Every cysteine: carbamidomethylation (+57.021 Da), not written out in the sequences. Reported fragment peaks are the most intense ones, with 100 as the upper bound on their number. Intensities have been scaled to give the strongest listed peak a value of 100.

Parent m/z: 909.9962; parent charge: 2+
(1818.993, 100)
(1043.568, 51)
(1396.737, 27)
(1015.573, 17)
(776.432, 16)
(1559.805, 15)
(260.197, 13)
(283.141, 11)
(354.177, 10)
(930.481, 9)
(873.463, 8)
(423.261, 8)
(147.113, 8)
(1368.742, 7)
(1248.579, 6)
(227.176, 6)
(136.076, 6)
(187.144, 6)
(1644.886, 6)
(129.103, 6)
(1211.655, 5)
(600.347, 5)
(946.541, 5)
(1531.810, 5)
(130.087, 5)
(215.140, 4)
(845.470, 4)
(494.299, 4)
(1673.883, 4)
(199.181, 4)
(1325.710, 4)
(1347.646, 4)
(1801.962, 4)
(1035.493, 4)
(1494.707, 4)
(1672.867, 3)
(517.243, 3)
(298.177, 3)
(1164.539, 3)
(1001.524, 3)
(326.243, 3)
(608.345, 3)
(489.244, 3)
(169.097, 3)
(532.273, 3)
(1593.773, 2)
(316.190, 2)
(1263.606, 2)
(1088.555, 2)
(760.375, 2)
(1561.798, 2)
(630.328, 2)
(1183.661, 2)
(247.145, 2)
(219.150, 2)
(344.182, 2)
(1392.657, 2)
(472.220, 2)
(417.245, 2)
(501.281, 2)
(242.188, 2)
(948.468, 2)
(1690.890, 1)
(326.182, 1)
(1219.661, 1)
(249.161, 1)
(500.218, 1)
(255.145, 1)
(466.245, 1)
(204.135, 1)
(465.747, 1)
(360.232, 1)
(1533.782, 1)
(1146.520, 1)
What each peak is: y_1 +K (147.113) | y_2 +L (260.197) | y_3 +Y (423.261) | y_4 +A (494.299) | y_5 +N (608.345) | y_7 +PA (776.432) | y_9 +GL (946.541) | y_11 +CI (1219.661) | b_5 (501.281) | b_6 +V (600.347) | b_7 +C (760.375) | b_8 +I (873.463) | b_9 +G (930.481) | b_9^2+ (465.747) | b_10 +L (1043.568) | b_12 +PA (1211.655) | b_13 +N (1325.710) | b_14 +A (1396.737) | b_15 +Y (1559.805) | b_16 +L (1672.867) | y_1-H2O (129.103) | y_1-NH3 (130.087) | y_2-H2O (242.188) | a_8 (845.470) | a_10 (1015.573) | a_12 (1183.661) | a_14 (1368.742) | a_15 (1531.810) | a_16 (1644.886) | precursor (1818.993) | internal-PA (169.097) | internal-PAN (283.141) | internal-PANA (354.177) | internal-PANAY (517.243) | internal-PANAYL (630.328) | imm(Y) (136.076) | b_9^2+ isotope (466.245) | b_16 isotope (1673.883)
Top hit: SRGTVVCIGLPANAYLK
Estimated probability: 99%
Molecular formula: C80H135N23O23S; Monoisotopic mass: 1817.9822 Da; Explained intensity: 80%; Backbone bonds with an ion: 11 of 16; Protein's organism: Verticillium dahliae; Precursor neutral mass: 1817.978 Da

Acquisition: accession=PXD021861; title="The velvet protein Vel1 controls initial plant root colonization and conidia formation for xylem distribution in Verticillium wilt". Sampled organism(s): Verticillium dahliae JR2. The sample: strain: JR2; material: mycelium; medium: potato dextrose medium; time: 72 h growth; extract: GFP-Trap affinity pull-down. The digest was prepared with trypsin. The spectra were recorded on Q Exactive HF. Fragment peaks have been charge-reduced to 1+ wherever their charge could be determined.